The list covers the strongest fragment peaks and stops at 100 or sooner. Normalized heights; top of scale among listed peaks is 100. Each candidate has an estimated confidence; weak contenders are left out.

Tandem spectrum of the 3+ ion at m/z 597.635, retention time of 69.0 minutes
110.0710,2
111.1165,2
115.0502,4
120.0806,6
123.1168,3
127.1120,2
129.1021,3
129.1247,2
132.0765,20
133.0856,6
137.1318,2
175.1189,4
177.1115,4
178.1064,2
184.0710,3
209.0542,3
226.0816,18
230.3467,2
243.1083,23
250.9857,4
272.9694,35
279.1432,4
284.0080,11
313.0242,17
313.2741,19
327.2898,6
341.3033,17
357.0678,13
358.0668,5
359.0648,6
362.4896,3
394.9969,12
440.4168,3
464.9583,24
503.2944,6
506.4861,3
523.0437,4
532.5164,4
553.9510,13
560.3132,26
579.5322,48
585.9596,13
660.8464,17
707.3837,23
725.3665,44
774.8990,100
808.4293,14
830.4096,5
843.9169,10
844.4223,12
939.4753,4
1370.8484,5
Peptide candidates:
  NQVERPQMTFGSLQR [99%]
Theoretical neutral mass: 1789.8894 Da; Bond coverage: 9 of 14; Source protein: Protein SSX4 (SSX4, O60224); Residues: 92-106; Order not shown by the fragments: N1-Q2, R5-Q7, S12-Q14
Assigned peaks: 175.1189: y1+, 503.2944: y4+, 560.3132: y5+, 707.3837: y6+, 808.4293: y7+, 939.4753: y8+, 660.8464: y11++, 725.3665: y12++, 774.8990: y13++, 243.1083: b2+, 830.4096: y14-NH3++, 226.0816: b2-NH3+, 120.0806: imm. F

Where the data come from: organism=Homo sapiens. Digested with trypsin. The spectra were recorded with HCD fragmentation.